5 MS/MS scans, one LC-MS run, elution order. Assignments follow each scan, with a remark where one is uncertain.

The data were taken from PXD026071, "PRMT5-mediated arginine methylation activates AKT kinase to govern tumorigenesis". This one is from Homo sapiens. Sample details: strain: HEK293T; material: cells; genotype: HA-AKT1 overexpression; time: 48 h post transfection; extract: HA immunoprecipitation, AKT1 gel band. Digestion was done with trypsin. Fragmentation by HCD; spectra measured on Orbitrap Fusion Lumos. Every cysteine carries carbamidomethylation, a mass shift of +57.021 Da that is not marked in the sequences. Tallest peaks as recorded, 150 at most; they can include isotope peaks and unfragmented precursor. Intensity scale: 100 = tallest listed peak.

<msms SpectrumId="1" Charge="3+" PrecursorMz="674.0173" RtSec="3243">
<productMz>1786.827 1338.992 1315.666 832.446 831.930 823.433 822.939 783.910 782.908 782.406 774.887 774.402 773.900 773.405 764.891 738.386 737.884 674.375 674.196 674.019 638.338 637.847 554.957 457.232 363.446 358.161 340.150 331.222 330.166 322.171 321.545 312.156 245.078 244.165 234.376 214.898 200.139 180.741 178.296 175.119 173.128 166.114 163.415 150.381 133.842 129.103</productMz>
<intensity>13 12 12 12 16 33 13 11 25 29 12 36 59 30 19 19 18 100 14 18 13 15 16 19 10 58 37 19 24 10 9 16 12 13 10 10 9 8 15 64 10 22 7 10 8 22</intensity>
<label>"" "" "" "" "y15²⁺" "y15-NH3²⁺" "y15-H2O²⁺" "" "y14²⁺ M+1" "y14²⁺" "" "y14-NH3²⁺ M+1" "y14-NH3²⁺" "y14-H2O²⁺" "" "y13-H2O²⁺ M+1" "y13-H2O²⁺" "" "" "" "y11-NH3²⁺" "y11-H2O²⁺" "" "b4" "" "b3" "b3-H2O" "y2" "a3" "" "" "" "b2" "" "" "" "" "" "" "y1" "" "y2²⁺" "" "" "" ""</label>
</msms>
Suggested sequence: [Formyl]-ESLVAAESGRKPYTGDRR
Confidence: 40%
Competing matches: none

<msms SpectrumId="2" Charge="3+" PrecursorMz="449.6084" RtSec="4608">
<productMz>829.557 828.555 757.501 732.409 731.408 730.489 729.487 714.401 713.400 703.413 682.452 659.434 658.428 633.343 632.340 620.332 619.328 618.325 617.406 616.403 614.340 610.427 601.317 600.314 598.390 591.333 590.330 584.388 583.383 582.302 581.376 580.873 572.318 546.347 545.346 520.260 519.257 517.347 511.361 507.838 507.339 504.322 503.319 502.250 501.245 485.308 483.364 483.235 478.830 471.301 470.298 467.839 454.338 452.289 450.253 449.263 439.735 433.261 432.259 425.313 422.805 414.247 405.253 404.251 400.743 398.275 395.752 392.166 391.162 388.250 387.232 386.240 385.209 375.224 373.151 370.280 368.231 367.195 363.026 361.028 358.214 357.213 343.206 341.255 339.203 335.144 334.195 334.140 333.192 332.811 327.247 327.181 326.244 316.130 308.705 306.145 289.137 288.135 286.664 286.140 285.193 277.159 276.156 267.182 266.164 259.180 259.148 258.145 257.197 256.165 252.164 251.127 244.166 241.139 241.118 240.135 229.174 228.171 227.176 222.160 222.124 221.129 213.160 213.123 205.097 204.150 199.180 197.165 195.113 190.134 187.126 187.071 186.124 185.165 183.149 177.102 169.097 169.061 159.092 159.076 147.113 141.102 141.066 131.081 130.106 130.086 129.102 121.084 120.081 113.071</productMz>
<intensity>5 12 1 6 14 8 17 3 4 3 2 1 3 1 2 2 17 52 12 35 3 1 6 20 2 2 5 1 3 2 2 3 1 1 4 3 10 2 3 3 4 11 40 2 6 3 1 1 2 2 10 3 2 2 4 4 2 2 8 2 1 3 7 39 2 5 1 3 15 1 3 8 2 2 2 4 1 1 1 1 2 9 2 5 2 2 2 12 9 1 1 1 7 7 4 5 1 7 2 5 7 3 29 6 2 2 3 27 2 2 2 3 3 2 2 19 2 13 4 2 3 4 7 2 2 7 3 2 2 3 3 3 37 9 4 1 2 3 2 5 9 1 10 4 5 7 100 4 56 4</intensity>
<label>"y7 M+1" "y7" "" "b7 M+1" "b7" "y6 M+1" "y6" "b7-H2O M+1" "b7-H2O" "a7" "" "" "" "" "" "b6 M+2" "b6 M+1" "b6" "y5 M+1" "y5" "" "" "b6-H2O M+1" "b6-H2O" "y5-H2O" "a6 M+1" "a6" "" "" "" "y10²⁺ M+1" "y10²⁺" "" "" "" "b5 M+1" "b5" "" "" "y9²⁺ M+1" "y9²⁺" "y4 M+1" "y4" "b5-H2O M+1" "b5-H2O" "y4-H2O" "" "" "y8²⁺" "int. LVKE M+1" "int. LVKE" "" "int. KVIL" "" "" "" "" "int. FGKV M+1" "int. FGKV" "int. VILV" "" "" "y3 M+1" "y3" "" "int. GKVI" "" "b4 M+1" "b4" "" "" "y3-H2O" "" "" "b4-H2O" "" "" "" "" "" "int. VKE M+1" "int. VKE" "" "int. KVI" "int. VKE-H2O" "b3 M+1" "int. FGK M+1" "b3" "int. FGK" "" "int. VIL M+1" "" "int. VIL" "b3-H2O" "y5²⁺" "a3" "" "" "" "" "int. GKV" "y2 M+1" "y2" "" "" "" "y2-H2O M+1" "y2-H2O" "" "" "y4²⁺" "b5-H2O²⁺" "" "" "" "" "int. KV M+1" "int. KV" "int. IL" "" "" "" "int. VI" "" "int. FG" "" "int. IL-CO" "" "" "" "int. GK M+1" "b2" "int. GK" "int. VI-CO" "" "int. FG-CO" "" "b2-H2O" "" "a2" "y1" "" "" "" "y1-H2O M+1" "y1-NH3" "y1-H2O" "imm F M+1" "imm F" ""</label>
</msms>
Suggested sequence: [Formyl]-GTFGKVILVKEK
Confidence: 90%
Competing matches: none
Matched intensity: 82%
Protein match: RAC-alpha serine/threonine-protein kinase (AKT1, P31749)
Residues the ladder does not order: G1-T2

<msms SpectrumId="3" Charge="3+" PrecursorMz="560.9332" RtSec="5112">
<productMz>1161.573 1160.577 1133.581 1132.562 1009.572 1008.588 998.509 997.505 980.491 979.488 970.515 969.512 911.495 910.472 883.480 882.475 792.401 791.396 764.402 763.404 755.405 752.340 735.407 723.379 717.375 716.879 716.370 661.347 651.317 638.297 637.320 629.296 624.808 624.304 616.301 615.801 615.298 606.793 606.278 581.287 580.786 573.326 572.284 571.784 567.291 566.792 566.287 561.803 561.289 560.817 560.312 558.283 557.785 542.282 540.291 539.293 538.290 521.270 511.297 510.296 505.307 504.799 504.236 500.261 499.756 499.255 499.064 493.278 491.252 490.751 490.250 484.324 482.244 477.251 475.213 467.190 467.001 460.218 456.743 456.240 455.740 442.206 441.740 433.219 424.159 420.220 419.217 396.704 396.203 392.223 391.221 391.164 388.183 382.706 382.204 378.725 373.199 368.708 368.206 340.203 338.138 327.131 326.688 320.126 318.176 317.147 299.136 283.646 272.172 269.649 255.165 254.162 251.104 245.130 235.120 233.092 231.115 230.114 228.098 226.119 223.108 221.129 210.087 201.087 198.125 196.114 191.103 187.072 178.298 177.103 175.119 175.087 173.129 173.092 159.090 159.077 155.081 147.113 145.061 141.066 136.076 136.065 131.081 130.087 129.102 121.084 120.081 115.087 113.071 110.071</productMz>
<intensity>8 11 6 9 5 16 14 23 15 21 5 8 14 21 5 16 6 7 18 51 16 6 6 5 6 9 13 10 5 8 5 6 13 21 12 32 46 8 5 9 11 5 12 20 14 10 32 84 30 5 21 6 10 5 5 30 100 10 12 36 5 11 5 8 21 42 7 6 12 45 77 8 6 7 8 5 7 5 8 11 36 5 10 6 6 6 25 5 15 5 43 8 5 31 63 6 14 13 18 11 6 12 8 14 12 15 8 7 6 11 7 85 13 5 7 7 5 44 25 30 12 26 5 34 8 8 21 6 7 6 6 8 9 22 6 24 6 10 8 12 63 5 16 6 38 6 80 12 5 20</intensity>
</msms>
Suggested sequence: unidentified

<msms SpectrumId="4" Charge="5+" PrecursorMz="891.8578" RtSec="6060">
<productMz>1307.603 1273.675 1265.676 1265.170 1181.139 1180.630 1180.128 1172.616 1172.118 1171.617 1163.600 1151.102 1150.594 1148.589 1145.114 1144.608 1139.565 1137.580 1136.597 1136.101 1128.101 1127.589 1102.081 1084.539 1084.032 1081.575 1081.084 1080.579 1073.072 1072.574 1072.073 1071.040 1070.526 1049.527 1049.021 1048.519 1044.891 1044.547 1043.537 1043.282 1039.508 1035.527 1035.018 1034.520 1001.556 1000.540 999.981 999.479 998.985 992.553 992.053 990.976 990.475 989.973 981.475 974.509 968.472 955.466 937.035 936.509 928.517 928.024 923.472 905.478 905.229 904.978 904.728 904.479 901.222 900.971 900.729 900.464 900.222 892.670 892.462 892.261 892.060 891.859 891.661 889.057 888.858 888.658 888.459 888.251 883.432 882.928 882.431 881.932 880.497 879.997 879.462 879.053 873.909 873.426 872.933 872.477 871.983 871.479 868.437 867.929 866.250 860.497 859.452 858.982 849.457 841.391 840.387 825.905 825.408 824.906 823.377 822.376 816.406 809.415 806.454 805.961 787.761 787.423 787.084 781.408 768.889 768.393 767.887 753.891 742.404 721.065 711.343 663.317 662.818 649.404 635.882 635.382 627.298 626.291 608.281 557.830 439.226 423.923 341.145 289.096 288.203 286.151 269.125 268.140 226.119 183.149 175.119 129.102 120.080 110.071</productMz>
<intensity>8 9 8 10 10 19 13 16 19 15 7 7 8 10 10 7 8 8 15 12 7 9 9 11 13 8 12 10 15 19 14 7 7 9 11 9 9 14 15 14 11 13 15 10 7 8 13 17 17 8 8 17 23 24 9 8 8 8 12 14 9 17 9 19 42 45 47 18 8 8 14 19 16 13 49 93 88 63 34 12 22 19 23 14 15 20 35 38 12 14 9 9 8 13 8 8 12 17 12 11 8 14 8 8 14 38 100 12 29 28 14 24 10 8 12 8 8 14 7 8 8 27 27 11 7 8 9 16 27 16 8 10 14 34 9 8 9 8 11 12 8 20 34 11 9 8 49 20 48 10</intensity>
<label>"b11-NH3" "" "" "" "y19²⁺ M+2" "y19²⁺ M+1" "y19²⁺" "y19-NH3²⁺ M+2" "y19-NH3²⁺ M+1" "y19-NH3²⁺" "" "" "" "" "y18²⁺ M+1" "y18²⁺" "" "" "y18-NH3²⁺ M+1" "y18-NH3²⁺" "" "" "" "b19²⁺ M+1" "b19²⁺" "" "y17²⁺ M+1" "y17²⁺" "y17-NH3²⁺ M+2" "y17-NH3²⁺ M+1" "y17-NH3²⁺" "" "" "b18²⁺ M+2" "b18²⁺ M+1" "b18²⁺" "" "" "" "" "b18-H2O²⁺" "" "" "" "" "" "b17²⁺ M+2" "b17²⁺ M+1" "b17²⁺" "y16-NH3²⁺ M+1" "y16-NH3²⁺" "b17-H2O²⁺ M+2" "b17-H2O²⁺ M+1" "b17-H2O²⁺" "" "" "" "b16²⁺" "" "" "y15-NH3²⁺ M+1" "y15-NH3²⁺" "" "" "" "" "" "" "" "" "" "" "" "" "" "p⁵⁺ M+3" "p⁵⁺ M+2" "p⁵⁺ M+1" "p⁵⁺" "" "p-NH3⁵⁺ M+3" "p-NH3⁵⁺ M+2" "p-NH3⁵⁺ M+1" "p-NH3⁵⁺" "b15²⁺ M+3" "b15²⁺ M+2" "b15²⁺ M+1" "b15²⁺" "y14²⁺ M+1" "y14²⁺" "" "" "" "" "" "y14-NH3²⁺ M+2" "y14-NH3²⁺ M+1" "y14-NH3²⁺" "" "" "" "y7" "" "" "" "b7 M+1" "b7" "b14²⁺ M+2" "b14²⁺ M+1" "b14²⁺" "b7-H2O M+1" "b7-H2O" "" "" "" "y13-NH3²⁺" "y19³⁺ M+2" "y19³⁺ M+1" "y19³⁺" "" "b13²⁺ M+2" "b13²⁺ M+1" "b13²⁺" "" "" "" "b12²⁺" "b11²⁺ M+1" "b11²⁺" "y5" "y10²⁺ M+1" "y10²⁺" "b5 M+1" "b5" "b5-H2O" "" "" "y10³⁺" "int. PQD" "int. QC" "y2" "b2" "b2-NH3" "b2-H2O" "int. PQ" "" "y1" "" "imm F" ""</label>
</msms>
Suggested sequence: ERPQDVDQREAPLNNFSVAQCQLMKTERPRPNTFIIR as its M+1 isotope
Confidence: 90%
Competing matches: ERPQDVDQREAPLNNFSVAQ[Deamidated]CQLMKTERPRPNTFIIR (prob. 5%)
Matched intensity: 67%
Protein match: RAC-alpha serine/threonine-protein kinase (AKT1, P31749)
Residues the ladder does not order: E1-R2, P3-D5, V6-D7, Q8-A11, C21-L23, M24-E27, R28-R30, P31-N32, T33-I35

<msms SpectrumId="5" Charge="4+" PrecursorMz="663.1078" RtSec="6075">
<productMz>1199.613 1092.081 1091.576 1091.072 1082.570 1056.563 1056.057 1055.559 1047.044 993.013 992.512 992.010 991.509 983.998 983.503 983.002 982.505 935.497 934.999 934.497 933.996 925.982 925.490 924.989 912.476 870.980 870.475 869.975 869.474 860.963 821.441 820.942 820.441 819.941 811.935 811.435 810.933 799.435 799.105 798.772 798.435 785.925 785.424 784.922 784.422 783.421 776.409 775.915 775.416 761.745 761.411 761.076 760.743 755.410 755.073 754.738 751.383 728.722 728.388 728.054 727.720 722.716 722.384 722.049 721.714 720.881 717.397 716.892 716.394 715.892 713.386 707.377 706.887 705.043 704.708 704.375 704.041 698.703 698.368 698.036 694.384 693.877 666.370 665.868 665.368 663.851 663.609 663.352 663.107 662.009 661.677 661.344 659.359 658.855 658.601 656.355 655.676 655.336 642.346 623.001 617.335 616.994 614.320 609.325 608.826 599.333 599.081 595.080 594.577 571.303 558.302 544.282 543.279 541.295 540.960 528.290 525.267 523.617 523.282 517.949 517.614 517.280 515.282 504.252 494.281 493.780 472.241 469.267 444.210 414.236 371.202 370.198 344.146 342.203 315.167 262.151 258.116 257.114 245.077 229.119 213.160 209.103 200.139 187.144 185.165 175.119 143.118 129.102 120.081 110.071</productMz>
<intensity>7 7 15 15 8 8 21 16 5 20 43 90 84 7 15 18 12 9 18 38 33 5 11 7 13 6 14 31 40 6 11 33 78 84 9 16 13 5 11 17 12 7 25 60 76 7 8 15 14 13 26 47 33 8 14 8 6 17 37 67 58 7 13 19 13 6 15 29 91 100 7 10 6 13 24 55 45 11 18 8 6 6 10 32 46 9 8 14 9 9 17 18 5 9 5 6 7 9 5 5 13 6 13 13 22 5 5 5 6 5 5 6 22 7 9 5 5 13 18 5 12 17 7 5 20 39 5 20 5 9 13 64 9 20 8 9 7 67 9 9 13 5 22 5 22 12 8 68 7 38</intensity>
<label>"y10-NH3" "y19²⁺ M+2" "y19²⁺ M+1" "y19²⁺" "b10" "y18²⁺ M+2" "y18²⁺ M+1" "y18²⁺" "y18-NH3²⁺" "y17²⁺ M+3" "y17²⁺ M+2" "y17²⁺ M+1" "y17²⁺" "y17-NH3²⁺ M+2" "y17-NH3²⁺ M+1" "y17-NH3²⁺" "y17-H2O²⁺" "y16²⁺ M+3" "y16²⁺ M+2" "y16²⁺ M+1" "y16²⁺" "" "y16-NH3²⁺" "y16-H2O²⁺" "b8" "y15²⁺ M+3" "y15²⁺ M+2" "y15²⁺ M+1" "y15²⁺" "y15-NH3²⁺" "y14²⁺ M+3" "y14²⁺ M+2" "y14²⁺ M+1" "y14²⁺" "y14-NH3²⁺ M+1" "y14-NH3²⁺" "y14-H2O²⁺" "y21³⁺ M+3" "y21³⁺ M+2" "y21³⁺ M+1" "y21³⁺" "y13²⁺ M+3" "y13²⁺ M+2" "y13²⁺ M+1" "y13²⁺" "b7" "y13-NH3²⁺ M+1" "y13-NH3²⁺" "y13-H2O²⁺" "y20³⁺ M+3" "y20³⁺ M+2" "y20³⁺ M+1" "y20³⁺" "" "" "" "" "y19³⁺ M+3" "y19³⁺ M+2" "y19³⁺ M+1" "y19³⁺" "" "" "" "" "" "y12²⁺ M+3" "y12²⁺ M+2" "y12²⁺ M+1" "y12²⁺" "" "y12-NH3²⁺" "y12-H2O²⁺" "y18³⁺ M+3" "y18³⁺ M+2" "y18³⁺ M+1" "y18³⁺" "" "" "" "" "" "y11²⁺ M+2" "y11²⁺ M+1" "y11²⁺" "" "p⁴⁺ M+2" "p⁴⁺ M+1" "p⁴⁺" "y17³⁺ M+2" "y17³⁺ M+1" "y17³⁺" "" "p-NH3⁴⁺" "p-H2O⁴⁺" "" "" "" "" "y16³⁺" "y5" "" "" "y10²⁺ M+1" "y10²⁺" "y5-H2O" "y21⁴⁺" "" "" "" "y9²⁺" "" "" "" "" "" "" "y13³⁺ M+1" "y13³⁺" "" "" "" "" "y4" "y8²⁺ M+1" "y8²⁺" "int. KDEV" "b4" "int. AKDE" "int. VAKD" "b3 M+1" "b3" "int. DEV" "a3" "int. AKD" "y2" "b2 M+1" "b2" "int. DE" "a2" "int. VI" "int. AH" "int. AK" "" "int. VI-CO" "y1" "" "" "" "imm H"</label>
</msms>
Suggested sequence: [Formyl]-EVIVAKDEVAHTLTENRVLQNSR
Confidence: 85%
Competing matches: none
Matched intensity: 86%
Protein match: RAC-alpha serine/threonine-protein kinase (AKT1, P31749)
Residues the ladder does not order: E1-V2, N16-V18, Q20-N21